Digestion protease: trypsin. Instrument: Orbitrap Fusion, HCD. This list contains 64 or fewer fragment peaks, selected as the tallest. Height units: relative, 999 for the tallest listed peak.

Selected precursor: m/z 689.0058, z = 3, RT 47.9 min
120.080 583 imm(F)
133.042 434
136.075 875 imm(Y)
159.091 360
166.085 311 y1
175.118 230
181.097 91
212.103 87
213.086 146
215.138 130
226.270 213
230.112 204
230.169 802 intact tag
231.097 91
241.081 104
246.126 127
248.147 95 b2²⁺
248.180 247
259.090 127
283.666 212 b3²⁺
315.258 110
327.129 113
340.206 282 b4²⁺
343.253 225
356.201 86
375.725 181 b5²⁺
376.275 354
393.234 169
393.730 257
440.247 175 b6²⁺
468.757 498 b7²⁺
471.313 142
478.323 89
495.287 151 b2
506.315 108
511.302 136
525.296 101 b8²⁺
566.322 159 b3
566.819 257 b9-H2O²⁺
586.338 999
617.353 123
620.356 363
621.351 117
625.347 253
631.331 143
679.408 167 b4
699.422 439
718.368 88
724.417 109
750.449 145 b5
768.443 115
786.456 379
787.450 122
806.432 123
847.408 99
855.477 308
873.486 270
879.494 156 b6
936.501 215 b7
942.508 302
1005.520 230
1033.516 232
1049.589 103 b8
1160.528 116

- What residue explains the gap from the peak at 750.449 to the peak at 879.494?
  The residue mass of glutamate (E) is 129.043, which matches the gap of 129.045.

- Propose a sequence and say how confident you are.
  [+229.1629]-QHALAEGLTEEEYQAF
Confidence: 99%
Next best: nothing close

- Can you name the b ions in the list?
  b2, b3, b4, b5, b6, b7 and b8.

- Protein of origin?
  Dipeptidyl peptidase 3 (DPP3, Q9NY33), residues 77 to 92.